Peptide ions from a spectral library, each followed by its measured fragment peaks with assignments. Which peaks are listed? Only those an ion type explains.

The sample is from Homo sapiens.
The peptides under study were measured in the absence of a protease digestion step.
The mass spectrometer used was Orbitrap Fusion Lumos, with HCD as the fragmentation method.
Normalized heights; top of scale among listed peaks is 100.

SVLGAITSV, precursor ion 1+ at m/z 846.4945
(159.113) 14 a2
(171.076) 11 TS-H2O internal
(171.112) 8 LG internal
(187.108) 21 b2
(187.144) 5 IT-CO internal
(189.087) 8 TS internal
(197.128) 9 IT-H2O internal
(205.118) 11 y2
(215.139) 15 IT internal
(242.150) 38 LGA internal
(270.181) 5 VLG internal
(300.191) 10 b3
(306.166) 15 y3
(339.202) 53 b4-H2O
(341.218) 6 VLGA internal
(343.197) 20 GAIT internal
(355.233) 11 LGAI internal
(357.213) 21 b4
(400.255) 31 a5
(410.239) 100 b5-H2O
(428.250) 63 b5
(513.339) 16 a6
(523.324) 13 b6-H2O
(529.297) 7 y6-H2O
(541.334) 15 b6
(624.372) 6 b7-H2O
(642.384) 10 b7
How sure: 99%

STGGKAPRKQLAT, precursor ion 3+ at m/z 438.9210
(120.066) 23 y1
(161.092) 37 a2
(171.077) 13 b2-H2O
(173.092) 6 y2-H2O
(189.087) 28 b2
(191.103) 9 y2
(243.145) 10 GGK internal
(314.182) 17 GGKA internal
(409.910) 12 y12^3
(432.916) 10 p-H2O^3
(442.770) 6 y8^2
(535.327) 10 y10^2
(554.831) 20 y11-H2O^2
(562.830) 11 b11^2
(563.838) 100 y11^2
(598.349) 22 b12^2
(614.362) 15 y12^2
(623.395) 7 PRKQL internal
(694.437) 32 PRKQLA internal
(813.494) 26 y7
(884.528) 13 y8
How sure: 99%

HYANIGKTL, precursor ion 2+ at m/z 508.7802
(110.071) 89 imm(H)
(132.102) 29 y1
(136.076) 17 imm(Y)
(186.124) 58 GK internal
(215.139) 26 y2-H2O
(233.150) 75 y2
(273.135) 77 a2
(301.129) 100 b2
(349.150) 11 YAN internal
(354.156) 15 b3-H2O
(361.246) 17 y3
(372.166) 12 b3
(418.267) 17 y4
(434.227) 33 b8-H2O^2
(443.233) 75 b8^2
(462.236) 12 YANI internal
(486.210) 50 b4
(499.776) 23 p-H2O^2
(599.293) 69 b5
(628.322) 17 a6
(639.290) 15 b6-NH3
(656.315) 95 b6
(716.431) 33 y7
(784.411) 62 b7
(861.485) 13 y8-H2O
(879.495) 27 y8
How sure: 99%

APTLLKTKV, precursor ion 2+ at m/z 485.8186
(118.086) 8 y1
(141.102) 41 a2
(169.097) 28 b2
(246.181) 9 y2
(252.134) 8 b3-H2O
(270.145) 15 b3
(347.229) 12 y3
(383.229) 9 b4
(401.774) 12 y7^2
(427.278) 11 b8^2
(450.300) 100 y8^2
(456.319) 8 TLLK internal
(475.324) 14 y4
(476.813) 20 p-H2O^2
(588.408) 34 y5
(701.491) 40 y6
(784.530) 8 y7-H2O
(802.540) 79 y7
(853.554) 7 b8
(899.593) 11 y8
How sure: 99%